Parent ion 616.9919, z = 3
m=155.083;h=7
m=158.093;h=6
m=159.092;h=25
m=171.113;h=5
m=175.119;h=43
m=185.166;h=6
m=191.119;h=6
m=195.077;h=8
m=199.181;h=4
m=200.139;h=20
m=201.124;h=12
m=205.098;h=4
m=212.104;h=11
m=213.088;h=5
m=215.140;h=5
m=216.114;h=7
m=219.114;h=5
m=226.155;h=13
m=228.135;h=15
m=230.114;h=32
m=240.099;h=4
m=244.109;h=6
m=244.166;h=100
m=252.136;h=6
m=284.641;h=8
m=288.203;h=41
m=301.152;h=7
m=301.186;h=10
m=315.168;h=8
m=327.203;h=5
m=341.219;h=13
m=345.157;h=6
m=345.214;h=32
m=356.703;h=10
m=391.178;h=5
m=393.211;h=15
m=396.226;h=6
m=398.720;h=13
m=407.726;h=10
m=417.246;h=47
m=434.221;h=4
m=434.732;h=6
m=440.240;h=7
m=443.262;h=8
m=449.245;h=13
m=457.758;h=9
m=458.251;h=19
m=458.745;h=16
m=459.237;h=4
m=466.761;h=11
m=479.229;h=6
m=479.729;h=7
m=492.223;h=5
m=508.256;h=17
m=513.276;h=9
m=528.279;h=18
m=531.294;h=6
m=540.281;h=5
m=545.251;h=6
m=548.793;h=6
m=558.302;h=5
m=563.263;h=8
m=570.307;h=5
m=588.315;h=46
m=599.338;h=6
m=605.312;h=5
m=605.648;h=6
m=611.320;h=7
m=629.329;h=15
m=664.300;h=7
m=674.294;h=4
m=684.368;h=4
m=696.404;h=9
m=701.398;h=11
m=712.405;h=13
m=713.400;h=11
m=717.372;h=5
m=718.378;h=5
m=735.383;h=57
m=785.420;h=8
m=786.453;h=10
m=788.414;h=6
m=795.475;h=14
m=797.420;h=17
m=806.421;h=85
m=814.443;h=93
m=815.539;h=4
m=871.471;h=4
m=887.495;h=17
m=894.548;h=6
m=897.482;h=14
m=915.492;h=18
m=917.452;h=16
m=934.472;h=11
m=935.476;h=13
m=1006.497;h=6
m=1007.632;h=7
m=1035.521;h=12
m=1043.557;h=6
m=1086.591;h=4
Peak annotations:
y2: 244.166
y3: 345.214
y4: 531.294
y5: 588.315
y6: 735.383
y7: 806.421
y8: 934.472
y9: 1035.521
b5: 629.329
b5++: 315.168
b7: 814.443
b7++: 407.726
b8: 915.492
b8++: 458.251
b9: 1043.557
y2-H2O: 226.155
y3-H2O: 327.203
y5-H2O: 570.307
y6-H2O: 717.372
y7-H2O: 788.414
y8-NH3: 917.452
b2-H2O: 213.088
b7-NH3: 797.420
b7-H2O++: 398.720
b8-H2O: 897.482
b8-H2O++: 449.245
b10-H2O++: 548.793
a7: 786.453
a8: 887.495
p-NH3+++: 611.320
internal AF-CO: 191.119
internal FG: 205.098
internal TQ-H2O: 212.104
internal GW-CO: 216.114
internal AF: 219.114
internal TQ: 230.114
internal GW: 244.109
internal TQA: 301.152
internal GWT: 345.157
internal FGW: 391.178
internal FGWT: 492.223
internal EELR: 528.279
immonium W: 159.092
y8 13C: 935.476
ID: TEELRGKTQAFGWTPK (99%)
Chemical formula: C83H129N23O25 | Mass error: +0.5 ppm | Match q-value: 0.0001 | From protein: Uncharacterized protein (CHLRE_06g251150v5, A8HYP8) | Protein's organism: Chlamydomonas reinhardtii | Observed mass: 1847.954 Da | Order not fixed by the main ion series: T1-R5, G6-K7, P15-K16

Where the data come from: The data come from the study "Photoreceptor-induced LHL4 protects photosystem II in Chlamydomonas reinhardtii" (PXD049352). Origin (species): Chlamydomonas reinhardtii. Cleaved with trypsin. Acquisition instrument: Orbitrap Exploris 480.